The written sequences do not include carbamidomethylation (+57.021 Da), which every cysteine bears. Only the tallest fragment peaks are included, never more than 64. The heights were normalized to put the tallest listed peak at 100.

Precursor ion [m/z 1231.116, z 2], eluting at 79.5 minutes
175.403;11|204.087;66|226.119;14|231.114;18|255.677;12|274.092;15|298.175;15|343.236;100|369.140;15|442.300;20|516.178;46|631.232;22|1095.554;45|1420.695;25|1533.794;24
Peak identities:
mz,ion
343.236,y3
442.300,y4
1420.695,y13
1533.794,y14
631.232,b5
231.114,a2
298.175,internal PSI
Candidates:
#1 (-17.03)-QFEENPSIISDLTGTSMWVPVK 60%
Measured neutral mass: 2460.217 Da

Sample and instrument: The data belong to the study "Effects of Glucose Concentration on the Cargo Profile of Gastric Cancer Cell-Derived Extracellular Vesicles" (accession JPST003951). Derived from Mus musculus. Recorded for this sample: strain: GAN-KP gastric cancer cells; material: extracellular vesicles from conditioned medium. The proteins underwent trypsin digestion. MS instrument: Q Exactive.